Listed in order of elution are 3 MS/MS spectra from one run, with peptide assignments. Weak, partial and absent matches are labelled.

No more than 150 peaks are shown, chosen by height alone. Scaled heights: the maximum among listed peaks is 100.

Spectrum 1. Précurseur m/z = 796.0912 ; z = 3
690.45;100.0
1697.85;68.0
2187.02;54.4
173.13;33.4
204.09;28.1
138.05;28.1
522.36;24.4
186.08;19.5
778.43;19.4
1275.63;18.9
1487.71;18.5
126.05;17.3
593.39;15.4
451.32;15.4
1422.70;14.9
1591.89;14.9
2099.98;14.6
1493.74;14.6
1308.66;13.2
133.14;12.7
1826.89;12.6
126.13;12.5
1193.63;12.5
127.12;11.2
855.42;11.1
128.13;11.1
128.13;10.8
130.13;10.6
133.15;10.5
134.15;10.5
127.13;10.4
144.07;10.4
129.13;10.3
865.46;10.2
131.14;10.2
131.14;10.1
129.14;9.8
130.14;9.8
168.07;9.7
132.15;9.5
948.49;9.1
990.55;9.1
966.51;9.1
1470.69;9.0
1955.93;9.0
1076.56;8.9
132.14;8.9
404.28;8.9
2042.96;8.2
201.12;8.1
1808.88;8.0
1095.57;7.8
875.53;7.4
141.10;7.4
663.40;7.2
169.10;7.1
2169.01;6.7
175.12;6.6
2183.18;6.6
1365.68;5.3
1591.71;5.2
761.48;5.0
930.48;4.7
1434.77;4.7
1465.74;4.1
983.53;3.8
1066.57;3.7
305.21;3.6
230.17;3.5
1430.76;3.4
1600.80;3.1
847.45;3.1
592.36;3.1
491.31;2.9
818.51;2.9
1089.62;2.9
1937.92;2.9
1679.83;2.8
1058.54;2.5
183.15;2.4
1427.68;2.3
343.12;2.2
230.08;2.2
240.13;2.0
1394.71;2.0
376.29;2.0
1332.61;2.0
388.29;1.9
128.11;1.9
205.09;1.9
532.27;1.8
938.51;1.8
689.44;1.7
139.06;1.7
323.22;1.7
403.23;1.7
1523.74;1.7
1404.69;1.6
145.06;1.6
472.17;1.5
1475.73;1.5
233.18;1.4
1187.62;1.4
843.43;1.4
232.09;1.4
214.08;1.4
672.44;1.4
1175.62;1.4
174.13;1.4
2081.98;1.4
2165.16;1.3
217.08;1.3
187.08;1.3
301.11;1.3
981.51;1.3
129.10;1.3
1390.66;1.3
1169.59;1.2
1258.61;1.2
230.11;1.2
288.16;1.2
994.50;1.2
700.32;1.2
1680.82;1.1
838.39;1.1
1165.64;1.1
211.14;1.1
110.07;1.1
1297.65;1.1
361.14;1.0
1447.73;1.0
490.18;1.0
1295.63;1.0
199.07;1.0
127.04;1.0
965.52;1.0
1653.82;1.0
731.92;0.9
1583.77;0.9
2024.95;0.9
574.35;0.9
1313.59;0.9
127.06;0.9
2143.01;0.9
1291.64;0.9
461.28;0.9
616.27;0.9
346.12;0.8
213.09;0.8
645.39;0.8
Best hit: (tmtpro)-VSTADSTQVDGGAPAAK(tmtpro), carrying O-linked sugar of composition HexNAc1 (+203.079 Da) at an undetermined site
Confidence: 90%
Alternative assignments: none close
Annotated peaks: 126.13 is tag reporter, 127.12 is tag reporter, 127.13 is tag reporter, 128.13 is tag reporter, 128.13 is tag reporter, 129.13 is tag reporter, 129.14 is tag reporter, 130.13 is tag reporter, 130.14 is tag reporter, 131.14 is tag reporter, 131.14 is tag reporter, 132.14 is tag reporter, 132.15 is tag reporter, 133.14 is tag reporter, 133.15 is tag reporter, 134.15 is tag reporter, 138.05 is HexNAc fragment oxonium, 139.06 is HexNAc fragment oxonium 13C, 141.10 is internal AP-CO, 144.07 is HexNAc fragment oxonium, 168.07 is HexNAc-2H2O oxonium, 169.10 is internal AP, 186.08 is HexNAc-H2O oxonium, 187.08 is HexNAc-H2O oxonium 13C, 204.09 is HexNAc oxonium, 205.09 is HexNAc oxonium 13C, 230.08 is internal DGG, 230.11 is internal TQ, 240.13 is internal APA, 301.11 is internal DGGA, 305.21 is intact tag, 376.29 is a1, 404.28 is b1, 451.32 is y1, 491.31 is b2, 522.36 is y2, 592.36 is b3, 593.39 is y3, 663.40 is b4, 672.44 is y4-H2O, 690.45 is y4, 761.48 is y5, 778.43 is b5, 818.51 is y6, 847.45 is b6-H2O, 865.46 is b6, 875.53 is y7, 938.51 is a7, 948.49 is b7-H2O, 966.51 is b7, 990.55 is y8, 1076.56 is b8-H2O, 1089.62 is y9, 1165.64 is a9, 1175.62 is b9-H2O, 1193.63 is b9, 1308.66 is b10, 1365.68 is b11, 1394.71 is a12, 1404.69 is b12-H2O, 1422.70 is b12, 1465.74 is a13, 1475.73 is b13-H2O, 1493.74 is b13, 2183.18 is Y0

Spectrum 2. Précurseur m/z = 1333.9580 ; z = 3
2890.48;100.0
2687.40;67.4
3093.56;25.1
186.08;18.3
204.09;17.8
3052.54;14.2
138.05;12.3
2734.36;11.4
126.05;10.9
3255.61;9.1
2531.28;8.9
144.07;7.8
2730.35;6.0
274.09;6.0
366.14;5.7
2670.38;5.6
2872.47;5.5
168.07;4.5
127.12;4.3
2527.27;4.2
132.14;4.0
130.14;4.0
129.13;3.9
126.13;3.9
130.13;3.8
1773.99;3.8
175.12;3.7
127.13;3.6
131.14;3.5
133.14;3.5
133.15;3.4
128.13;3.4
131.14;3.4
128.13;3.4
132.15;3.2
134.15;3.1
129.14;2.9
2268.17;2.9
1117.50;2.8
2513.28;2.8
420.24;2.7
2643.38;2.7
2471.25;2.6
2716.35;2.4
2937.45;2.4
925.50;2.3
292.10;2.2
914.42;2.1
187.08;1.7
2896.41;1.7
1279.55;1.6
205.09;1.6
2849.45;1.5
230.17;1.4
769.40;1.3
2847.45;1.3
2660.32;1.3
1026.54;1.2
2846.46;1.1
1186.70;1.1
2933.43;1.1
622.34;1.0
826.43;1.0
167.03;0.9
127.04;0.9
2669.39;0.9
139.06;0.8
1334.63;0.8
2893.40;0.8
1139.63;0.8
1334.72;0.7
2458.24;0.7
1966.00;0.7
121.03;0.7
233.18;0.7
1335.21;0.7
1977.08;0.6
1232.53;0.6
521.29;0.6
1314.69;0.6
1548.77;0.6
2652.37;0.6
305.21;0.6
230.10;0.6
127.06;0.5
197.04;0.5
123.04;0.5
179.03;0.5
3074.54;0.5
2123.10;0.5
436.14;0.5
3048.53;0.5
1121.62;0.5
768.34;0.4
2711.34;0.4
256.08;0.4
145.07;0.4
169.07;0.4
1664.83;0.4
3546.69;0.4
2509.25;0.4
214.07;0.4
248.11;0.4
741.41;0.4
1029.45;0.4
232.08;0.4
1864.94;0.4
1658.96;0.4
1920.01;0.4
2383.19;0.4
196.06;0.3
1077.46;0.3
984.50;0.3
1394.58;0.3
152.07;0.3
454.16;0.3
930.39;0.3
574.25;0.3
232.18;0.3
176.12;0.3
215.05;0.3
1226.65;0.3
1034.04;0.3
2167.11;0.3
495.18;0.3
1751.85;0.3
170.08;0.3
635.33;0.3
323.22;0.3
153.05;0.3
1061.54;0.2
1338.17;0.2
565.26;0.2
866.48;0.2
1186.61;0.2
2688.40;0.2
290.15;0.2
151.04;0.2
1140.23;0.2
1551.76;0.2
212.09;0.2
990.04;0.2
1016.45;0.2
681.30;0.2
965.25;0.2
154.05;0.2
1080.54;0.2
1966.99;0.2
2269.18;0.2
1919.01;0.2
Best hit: no peptide assigned

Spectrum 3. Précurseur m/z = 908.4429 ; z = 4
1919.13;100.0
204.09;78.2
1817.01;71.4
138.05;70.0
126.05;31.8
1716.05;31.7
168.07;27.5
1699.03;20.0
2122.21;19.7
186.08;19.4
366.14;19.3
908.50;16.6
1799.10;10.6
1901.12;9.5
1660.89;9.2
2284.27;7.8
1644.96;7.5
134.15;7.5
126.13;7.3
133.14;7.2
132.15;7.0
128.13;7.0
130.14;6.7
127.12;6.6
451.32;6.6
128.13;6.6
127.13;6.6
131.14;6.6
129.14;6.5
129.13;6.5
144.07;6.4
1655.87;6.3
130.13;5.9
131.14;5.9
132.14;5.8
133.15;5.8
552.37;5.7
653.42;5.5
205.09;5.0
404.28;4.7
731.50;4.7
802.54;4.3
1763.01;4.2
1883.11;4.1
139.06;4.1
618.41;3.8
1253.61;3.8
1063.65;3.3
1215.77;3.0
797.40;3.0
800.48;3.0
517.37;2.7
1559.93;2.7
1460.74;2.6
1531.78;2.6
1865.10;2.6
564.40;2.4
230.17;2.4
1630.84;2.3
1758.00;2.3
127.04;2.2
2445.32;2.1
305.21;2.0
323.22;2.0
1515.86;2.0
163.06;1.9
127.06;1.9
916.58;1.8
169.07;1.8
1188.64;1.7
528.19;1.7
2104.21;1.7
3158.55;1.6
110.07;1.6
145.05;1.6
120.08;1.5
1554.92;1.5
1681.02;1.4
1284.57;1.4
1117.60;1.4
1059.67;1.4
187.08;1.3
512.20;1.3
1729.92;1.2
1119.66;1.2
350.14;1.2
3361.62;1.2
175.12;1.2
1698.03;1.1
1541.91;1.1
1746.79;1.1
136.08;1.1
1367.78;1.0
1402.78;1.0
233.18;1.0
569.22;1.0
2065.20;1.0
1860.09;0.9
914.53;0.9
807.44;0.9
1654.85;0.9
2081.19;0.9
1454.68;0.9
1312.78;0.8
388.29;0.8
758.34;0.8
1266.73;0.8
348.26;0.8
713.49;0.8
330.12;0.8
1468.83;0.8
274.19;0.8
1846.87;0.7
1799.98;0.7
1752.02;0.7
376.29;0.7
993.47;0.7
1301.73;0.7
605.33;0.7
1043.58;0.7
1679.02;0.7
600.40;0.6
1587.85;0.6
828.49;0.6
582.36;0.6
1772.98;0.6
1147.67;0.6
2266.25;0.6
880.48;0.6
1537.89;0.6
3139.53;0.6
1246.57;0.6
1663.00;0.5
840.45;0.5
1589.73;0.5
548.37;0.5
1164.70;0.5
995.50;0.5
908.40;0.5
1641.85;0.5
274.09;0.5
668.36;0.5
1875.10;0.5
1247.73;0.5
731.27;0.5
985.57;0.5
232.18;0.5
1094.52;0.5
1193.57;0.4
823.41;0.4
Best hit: (tmtpro)-VLTLANFTTK(tmtpro), glycosylated (about 1915 Da of glycan, composition uncertain)
Confidence: 90%
Alternative assignments: none close
Annotated peaks: 120.08 is immonium F, 126.13 is tag reporter, 127.12 is tag reporter, 127.13 is tag reporter, 128.13 is tag reporter, 128.13 is tag reporter, 129.13 is tag reporter, 129.14 is tag reporter, 130.13 is tag reporter, 130.14 is tag reporter, 131.14 is tag reporter, 131.14 is tag reporter, 132.14 is tag reporter, 132.15 is tag reporter, 133.14 is tag reporter, 133.15 is tag reporter, 134.15 is tag reporter, 138.05 is HexNAc fragment oxonium, 139.06 is HexNAc fragment oxonium 13C, 144.07 is HexNAc fragment oxonium, 168.07 is HexNAc-2H2O oxonium, 169.07 is HexNAc-2H2O oxonium 13C, 186.08 is HexNAc-H2O oxonium, 187.08 is HexNAc-H2O oxonium 13C, 204.09 is HexNAc oxonium, 205.09 is HexNAc oxonium 13C, 305.21 is intact tag, 366.14 is HexHexNAc oxonium, 404.28 is b1, 451.32 is y1, 512.20 is HexHexNAcFuc oxonium, 517.37 is b2, 528.19 is Hex2HexNAc oxonium, 552.37 is y2, 618.41 is b3, 653.42 is y3, 731.50 is b4, 800.48 is y4, 802.54 is b5, 916.58 is b6, 1063.65 is b7, 1716.05 is Y0, 1919.13 is Y1, 2065.20 is Y1+Fuc, 2122.21 is Y2, 2284.27 is Y3

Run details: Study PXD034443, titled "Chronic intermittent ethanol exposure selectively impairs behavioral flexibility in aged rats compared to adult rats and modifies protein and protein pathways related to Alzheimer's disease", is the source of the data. Derived from Rattus norvegicus. Recorded for this sample: material: hippocampus; time: young adult (8 weeks old at start); tmt mix: ethanol gavage and water gavage rats; fraction: 19. Digest: trypsin. Instrument used: Q Exactive HF.